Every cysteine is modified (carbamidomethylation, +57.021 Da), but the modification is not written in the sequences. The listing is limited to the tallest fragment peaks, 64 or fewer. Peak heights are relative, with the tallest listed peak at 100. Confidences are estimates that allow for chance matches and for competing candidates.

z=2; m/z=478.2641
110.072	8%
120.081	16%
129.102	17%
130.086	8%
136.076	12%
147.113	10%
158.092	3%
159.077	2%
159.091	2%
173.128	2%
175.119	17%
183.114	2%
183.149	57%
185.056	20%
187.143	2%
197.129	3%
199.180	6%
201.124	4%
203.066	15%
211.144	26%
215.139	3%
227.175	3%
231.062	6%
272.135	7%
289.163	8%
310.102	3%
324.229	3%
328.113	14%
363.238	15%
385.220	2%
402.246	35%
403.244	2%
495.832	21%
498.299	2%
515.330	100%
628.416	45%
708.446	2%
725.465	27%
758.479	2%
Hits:
* DDPIILNR (firm, 99%)
Modifications: none | Intensity explained: 74% | Backbone bonds with an ion: 6 of 7 | From protein: Cysteine protease (LOC101257785, A0A3Q7HEI9) | Position in protein: 28-35 | Species: Solanum lycopersicum
Fragment matches:
y1-NH3: 158.09
y1: 175.12
int PI-CO: 183.15
int II-CO: 199.18
a2: 203.07
int PI: 211.14
int II: 227.18
b2: 231.06
y2-NH3: 272.14
y2: 289.16
b3-H2O: 310.10
int PII: 324.23
b3: 328.11
y6^2: 363.24
y3-NH3: 385.22
y3: 402.25
y4-NH3: 498.30
y4: 515.33
y5: 628.42
y6-NH3: 708.45
y6: 725.47

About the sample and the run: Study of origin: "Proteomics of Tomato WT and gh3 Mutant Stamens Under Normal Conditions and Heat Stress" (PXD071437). Sample source (organism): Solanum lycopersicum. Experimental condition: strain: Micro-Tom; material: stamens from 10 mm floral buds. Protein cleavage by trypsin. For these measurements the instrument was Q Exactive.